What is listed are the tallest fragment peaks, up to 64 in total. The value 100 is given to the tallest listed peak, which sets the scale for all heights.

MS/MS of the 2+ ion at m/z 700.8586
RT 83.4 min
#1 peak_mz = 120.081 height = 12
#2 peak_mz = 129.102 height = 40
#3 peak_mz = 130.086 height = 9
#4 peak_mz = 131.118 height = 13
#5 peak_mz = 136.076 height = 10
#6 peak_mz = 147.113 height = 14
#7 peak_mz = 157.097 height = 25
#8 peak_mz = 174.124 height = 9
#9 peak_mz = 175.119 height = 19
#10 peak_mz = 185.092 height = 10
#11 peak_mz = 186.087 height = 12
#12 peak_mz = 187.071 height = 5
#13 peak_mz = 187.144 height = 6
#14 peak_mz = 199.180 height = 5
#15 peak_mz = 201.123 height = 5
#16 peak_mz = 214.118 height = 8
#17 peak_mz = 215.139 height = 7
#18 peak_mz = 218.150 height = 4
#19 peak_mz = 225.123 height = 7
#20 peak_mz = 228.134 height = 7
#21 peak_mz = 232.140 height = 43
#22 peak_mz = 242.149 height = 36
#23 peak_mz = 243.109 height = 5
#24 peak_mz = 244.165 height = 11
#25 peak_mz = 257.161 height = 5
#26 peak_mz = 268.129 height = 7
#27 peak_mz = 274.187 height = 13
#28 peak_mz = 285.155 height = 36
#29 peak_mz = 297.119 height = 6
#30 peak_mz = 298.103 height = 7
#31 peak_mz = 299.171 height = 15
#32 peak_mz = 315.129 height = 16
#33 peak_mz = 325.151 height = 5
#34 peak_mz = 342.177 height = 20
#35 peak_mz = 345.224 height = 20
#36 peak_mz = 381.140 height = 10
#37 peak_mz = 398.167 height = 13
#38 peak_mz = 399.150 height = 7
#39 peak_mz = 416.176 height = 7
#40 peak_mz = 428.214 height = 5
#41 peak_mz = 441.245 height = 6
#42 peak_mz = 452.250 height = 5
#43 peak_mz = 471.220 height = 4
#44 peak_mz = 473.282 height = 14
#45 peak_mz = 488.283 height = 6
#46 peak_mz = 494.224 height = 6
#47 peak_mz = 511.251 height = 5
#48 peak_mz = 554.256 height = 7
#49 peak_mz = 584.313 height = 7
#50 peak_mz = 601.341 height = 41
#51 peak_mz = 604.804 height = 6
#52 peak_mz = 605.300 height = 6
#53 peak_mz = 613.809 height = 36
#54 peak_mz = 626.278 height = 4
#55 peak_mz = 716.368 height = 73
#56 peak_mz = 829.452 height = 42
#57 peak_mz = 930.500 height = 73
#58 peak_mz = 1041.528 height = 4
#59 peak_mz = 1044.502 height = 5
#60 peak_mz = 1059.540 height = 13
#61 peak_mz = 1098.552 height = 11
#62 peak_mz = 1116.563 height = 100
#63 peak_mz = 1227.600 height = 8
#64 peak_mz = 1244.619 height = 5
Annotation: a1 129.102, b1 157.097, y1 175.119, internal QG 186.087, internal GE 187.071, internal TL-CO 187.144, internal TL 215.139, y2 232.140, internal QL 242.149, a2 257.161, b2-NH3 268.129, b2 285.155, internal QGE-H2O 297.119, internal QLG 299.171, internal QGE 315.129, b3-NH3 325.151, b3 342.177, y3 345.224, internal QGET 416.176, b4 471.220, y4 473.282, b5-H2O 554.256, y5-NH3 584.313, y5 601.341, y11-H2O^2 613.809, y6 716.368, y7 829.452, y8 930.500, y9-H2O 1041.528, y9 1059.540, y10-H2O 1098.552, y10 1116.563, y11-NH3 1227.600, y11 1244.619
Sequence: (+43.01)-LQGETLDQQLGR 0.85
Formula: C57H97N19O22 | Share of listed intensity explained: 77% | Bond coverage: 11 of 11 | Species: Homo sapiens | Measured neutral mass: 1399.703 Da | Order taken from the database: none

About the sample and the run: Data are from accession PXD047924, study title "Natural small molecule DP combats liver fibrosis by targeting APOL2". Sample organism: Homo sapiens. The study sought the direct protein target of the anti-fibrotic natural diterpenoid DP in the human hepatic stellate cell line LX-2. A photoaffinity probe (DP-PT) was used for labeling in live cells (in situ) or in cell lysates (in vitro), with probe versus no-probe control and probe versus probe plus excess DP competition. Conditions of this sample: strain: LX-2; material: hepatic stellate cells (live-cell labeling); comparison: 20 µM DP-PT probe versus 20 µM DP-PT probe plus 100 µM DP. Peptides were produced with trypsin as the protease. The spectra come from Q Exactive, and fragmentation was by HCD.